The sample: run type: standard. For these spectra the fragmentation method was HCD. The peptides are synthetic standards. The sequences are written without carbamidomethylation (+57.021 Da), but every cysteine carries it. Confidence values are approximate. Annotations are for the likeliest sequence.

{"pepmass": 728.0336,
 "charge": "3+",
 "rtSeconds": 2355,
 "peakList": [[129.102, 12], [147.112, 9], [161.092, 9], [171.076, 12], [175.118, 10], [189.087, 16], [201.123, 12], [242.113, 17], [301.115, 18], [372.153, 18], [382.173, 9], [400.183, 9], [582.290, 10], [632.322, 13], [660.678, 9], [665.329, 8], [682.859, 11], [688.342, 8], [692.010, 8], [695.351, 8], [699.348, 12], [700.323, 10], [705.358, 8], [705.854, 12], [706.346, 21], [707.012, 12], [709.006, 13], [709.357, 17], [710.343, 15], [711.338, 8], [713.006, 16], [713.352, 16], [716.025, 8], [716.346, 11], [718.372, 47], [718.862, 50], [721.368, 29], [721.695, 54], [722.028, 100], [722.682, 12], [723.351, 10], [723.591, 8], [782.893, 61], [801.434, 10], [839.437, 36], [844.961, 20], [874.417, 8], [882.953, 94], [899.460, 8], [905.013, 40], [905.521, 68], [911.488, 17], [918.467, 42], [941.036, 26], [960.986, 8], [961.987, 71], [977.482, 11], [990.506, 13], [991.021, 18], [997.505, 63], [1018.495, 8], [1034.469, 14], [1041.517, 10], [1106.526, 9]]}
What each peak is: 175.118: y1 +R | 682.859: y13++ | 718.372: y14++ +A | 782.893: y15++ +E | 839.437: y16++ +L | 882.953: y17++ +S | 918.467: y18++ +A | 961.987: y19++ +S | 997.505: y20++ +A | 189.087: b2 +TS | 171.076: b2-H2O | 242.113: b3-H2O | 400.183: b5-H2O | 161.092: a2 | 722.028: p-H2O+++ | 201.123: internal SL
Peptide call: TSASASLEATAMGTEKGAVLMR
Assignment confidence: fairly high
Modifications: none; Calculated mass: 2181.0770 Da; Matched intensity: 44%; Precursor neutral mass: 2181.079 Da; Residues the ladder does not order: T1-S2, T10-M21